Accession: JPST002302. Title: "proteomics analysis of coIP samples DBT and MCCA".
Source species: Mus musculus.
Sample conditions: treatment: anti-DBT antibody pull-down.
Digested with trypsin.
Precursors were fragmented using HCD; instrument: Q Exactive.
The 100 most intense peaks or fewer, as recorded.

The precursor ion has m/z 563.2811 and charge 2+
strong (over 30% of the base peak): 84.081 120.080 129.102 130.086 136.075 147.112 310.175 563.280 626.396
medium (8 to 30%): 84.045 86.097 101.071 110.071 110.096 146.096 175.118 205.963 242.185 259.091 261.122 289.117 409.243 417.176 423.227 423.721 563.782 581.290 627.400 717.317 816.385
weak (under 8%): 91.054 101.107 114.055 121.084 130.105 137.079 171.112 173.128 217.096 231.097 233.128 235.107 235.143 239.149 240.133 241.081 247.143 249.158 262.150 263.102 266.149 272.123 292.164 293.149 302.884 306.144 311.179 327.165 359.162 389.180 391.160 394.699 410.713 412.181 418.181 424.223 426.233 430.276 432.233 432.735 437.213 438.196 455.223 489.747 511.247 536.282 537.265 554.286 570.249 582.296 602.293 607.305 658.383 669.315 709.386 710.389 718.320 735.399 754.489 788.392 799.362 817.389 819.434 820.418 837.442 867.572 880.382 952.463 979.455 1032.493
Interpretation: [Delta:H(2)C(2)]-FDQKGDVYK
Assignment confidence: likely, 75%
Not ruled out: -
Measured neutral mass: 1124.548 Da
Peak annotations:
147.112 → y1
310.175 → y2
409.243 → y3
581.290 → y5
709.386 → y6
837.442 → y7
952.463 → y8
289.117 → b2
417.176 → b3
602.293 → b5
717.317 → b6
359.162 → b6++
816.385 → b7
979.455 → b8
129.102 → y1-H2O
130.086 → y1-NH3
292.164 → y2-H2O
293.149 → y2-NH3
819.434 → y7-H2O
820.418 → y7-NH3
410.713 → y7-NH3++
799.362 → b7-NH3
146.096 → a1
261.122 → a2
389.180 → a3
788.392 → a7
563.280 → prec++
272.123 → GDV internal
84.045 → Q-NH3 immonium
84.081 → K-NH3 immonium
101.071 → Q immonium
101.107 → K immonium
120.080 → F immonium
136.075 → Y immonium
121.084 → F immonium isotope
130.105 → y1-H2O isotope
137.079 → Y immonium isotope
311.179 → y2 isotope
418.181 → b3 isotope
563.782 → prec++ isotope
582.296 → y5 isotope
710.389 → y6 isotope
718.320 → b6 isotope
817.389 → b7 isotope